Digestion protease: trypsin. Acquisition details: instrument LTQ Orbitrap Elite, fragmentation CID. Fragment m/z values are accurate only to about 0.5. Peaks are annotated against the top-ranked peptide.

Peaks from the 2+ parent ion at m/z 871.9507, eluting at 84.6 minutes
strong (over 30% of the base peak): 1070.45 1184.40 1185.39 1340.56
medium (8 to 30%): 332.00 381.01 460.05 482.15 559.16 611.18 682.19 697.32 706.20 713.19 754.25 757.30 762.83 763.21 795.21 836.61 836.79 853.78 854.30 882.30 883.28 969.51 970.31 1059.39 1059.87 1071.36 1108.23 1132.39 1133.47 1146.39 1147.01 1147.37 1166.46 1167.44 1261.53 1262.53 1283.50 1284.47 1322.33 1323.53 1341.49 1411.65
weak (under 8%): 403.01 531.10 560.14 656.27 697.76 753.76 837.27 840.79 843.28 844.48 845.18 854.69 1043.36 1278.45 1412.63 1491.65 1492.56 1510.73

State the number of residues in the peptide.
17 residues long.

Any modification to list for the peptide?
No, none to report.

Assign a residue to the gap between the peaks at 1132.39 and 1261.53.
The observed gap, 129.14, agrees with the residue mass of glutamate (E), 129.04.

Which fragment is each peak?
mz,ion
381.01,y3
482.15,y4
611.18,y5
682.19,y6
795.21,y7
882.30,y8
969.51,y9
1070.45,y10
1184.40,y11
1283.50,y12
1340.56,y13
1411.65,y14
706.20,y14(2+)
762.83,y15(2+)
836.79,y16(2+)
332.00,b3
403.01,b4
460.05,b5
559.16,b6
1132.39,b12
1261.53,b13
1166.46,y11-H2O
1323.53,y13-NH3
753.76,y15-H2O(2+)
656.27,b7-NH3
757.30,b8-NH3
843.28,b9-H2O
1043.36,b11-H2O
1491.65,b15-H2O
560.14,b6+i
883.28,y8+i
970.31,y9+i
1071.36,y10+i
1133.47,b12+i
1185.39,y11+i
1262.53,b13+i
1284.47,y12+i
1341.49,y13+i
1412.63,y14+i

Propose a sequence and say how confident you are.
1. AFLAGVNTSSLAETFSK: 99%